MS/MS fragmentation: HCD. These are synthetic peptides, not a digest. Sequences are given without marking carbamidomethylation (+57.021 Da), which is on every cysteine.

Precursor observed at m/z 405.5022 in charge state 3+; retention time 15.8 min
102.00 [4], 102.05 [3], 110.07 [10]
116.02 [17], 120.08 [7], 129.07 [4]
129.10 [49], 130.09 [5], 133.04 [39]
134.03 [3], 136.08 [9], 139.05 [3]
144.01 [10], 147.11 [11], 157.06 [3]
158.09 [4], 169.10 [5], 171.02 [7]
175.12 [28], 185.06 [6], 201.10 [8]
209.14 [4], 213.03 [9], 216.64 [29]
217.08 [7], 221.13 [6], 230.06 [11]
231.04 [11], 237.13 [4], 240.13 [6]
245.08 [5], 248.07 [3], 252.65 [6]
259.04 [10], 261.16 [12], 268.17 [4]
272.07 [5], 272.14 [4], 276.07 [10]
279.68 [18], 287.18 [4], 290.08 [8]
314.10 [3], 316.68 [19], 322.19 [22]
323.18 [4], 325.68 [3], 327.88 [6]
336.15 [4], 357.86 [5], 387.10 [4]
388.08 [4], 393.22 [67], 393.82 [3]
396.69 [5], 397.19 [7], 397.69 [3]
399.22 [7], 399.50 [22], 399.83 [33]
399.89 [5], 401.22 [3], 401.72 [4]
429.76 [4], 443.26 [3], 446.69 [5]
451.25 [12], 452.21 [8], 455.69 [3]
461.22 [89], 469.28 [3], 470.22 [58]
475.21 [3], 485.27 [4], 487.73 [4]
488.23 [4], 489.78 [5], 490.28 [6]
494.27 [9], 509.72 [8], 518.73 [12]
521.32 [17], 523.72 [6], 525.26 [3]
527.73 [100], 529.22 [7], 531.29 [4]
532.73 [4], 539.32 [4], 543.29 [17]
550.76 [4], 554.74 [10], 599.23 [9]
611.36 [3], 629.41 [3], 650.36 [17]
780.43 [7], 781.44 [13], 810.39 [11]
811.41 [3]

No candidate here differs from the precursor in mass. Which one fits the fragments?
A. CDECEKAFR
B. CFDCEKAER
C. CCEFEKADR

CDECEKAFR, labeled A.

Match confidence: 0.99
Peaks accounted for: 527.73 y8++ | 461.22 y7-H2O++ | 393.22 y3 | 470.22 y7++ | 133.04 a1 | 399.83 precursor-NH3+++ | 175.12 y1 | 322.19 y2 | 399.50 precursor-H2O+++ | 316.68 y5-H2O++ | 521.32 y4 | 650.36 y5 | 261.16 y4++ | 518.73 y8-H2O++ | 810.39 y6 | 276.07 b2 | 290.08 EC internal | 397.19 y6-NH3++ | 120.08 F immonium | 217.08 DE-CO internal | 252.65 y4-NH3++ | 245.08 DE internal | 396.69 y6-H2O++ | 272.07 EC-H2O internal | 387.10 b3-H2O | 158.09 y1-NH3 | 325.68 y5++ | 102.05 E immonium | 248.07 a2